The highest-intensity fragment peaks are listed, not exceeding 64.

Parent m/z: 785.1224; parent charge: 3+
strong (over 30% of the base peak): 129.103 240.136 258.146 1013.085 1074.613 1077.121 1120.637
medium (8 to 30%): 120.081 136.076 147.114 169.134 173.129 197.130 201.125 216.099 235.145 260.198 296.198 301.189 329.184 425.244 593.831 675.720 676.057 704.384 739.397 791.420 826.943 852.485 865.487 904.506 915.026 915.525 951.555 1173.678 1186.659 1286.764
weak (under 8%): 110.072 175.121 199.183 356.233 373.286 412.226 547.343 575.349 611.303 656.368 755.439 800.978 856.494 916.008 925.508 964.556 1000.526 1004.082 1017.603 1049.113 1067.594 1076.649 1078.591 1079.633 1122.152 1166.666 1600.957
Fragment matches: 147.114 -> y1+, 260.198 -> y2+, 373.286 -> y3+, 575.349 -> y5+, 704.384 -> y6+, 791.420 -> y7+, 904.506 -> y8+, 1017.603 -> y9+, 1074.613 -> y10+, 1173.678 -> y11+, 1286.764 -> y12+, 800.978 -> y15++, 865.487 -> y16++, 915.026 -> y17++, 964.556 -> y18++, 1013.085 -> y19++, 1077.121 -> y21++, 1120.637 -> y22++, 201.125 -> b2+, 258.146 -> b3+, 329.184 -> b4+, 1067.594 -> b11+, 129.103 -> y1-H2O+, 856.494 -> y16-H2O++, 1004.082 -> y19-H2O++, 240.136 -> b3-H2O+, 173.129 -> a2+, 301.189 -> a4+, 169.134 -> PV-CO internal, 197.130 -> PV internal, 216.099 -> SGA internal, 296.198 -> PVV internal, 425.244 -> PVVE internal, 915.525 -> y17++ 13C
Plausible peptides:
  ISGAPVVEGEKLVGILSESDIIK: 65%
  ISGAPVVEGEKLVGLLSESDIIK: 25%

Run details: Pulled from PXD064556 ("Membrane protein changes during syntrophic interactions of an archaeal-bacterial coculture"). Species listed for the study: Nitratidesulfovibrio vulgaris str. Hildenborough and Methanococcus maripaludis S2. The sample: material: whole cells; medium: CCMA medium, anaerobic, 37 °C; time: stationary phase. Protein cleavage by trypsin. Spectra were recorded on Orbitrap Exploris 480 using HCD fragmentation.